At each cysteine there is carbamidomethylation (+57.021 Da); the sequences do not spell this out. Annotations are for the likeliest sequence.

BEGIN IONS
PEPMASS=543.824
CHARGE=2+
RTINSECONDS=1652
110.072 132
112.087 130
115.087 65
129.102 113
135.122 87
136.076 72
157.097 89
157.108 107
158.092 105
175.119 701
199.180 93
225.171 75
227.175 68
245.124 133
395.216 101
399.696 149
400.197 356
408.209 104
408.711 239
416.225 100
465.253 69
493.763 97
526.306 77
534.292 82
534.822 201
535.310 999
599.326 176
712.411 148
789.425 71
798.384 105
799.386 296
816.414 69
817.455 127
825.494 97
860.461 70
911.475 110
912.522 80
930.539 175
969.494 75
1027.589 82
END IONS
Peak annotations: 175.119 = y1; 817.455 = y7; 930.539 = y8; 599.326 = b5; 712.411 = b6; 825.494 = b7; 912.522 = b8; 157.108 = y1-H2O; 158.092 = y1-NH3; 245.124 = y2-NH3; 534.822 = parent-H2O²⁺; 535.310 = parent-NH3²⁺; 199.180 = internal LI-CO; 227.175 = internal LI; 112.087 = immonium R-NH3
Possible identities:
  RLSQNLISR | 0.99
Matched intensity: 54%
Bond coverage: 6 of 8
Protein: Prolargin (Prelp, Q9JK53)
Position in protein: 173-181
Precursor neutral mass: 1085.633 Da

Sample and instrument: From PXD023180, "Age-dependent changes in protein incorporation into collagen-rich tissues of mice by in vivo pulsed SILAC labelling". The sample comes from Mus musculus. Experimental condition: treatment: pulsed SILAC heavy lysine diet. Proteolytic enzyme: trypsin. Fragmentation technique: HCD.